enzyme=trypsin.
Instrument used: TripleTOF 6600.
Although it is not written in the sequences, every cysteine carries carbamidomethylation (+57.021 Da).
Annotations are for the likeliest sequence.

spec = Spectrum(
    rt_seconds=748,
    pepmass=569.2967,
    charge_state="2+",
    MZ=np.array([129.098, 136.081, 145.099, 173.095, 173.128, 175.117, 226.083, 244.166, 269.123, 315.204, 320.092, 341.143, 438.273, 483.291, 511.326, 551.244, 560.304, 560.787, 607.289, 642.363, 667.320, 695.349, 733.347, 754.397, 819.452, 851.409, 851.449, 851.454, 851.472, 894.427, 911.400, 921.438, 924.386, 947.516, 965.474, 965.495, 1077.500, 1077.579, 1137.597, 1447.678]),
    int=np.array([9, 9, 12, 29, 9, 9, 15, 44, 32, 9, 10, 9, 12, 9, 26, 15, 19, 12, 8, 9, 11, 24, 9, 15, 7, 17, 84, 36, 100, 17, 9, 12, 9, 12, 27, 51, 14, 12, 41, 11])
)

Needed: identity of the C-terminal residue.
It is lysine (K).

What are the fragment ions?
244.166 y2 +PK, 315.204 y3 +A, 511.326 y5 +PV, 754.397 y7 +DQ, 851.454 y8 +P, 965.495 y9 +N, 173.095 b2 +AT, 894.427 b9, 269.123 b3-H2O, 145.099 a2, 560.304 p-H2O^2+, 560.787 p-NH3^2+, 341.143 internal PDQ

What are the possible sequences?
{"ATNPDQPVAPK": "99%"}

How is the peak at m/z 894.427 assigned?
The peak at m/z 894.427 comes from b9, that is, the first 9 residues (ATNPDQPVA), charge 1+.

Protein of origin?
FYVE-type domain-containing protein (X801_07990, A0A1S8WP18), residues 60 to 70; it is shared, with other genes numbering 1.

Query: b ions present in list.
b2 and b9.

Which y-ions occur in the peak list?
y2, y3, y5, y7, y8 and y9.